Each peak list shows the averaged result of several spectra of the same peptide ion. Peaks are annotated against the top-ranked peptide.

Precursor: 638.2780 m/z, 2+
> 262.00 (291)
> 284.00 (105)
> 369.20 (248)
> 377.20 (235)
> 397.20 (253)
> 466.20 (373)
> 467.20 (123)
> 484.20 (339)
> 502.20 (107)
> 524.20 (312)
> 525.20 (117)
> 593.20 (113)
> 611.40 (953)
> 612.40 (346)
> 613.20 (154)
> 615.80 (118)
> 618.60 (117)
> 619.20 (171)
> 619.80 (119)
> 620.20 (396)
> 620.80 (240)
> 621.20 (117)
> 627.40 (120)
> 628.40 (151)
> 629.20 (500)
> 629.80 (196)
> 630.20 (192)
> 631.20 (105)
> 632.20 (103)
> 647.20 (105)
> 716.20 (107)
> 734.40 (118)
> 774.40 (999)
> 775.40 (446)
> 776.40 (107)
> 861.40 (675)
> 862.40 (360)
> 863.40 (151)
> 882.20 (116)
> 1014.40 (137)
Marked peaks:
377.20: y3
397.20: b4-H2O
484.20: b5-H2O
502.20: b5
524.20: y4
525.20: y4 isotope
611.40: y5
612.40: y5 isotope
629.20: prec-H2O^2+
647.20: b6-H2O
734.40: b7-H2O
774.40: y6
775.40: y6 isotope
861.40: y7
862.40: y7 isotope
1014.40: b9
Proposed peptide: EGDLSYSFDSR - very high, 99%
Modified residues: none | Chemical formula: C54H78N14O22 | Share of listed intensity explained: 60%

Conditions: The specimen is from Danio rerio. Note that fragmentation was by CID. Fragment tolerance: 0.5 m/z.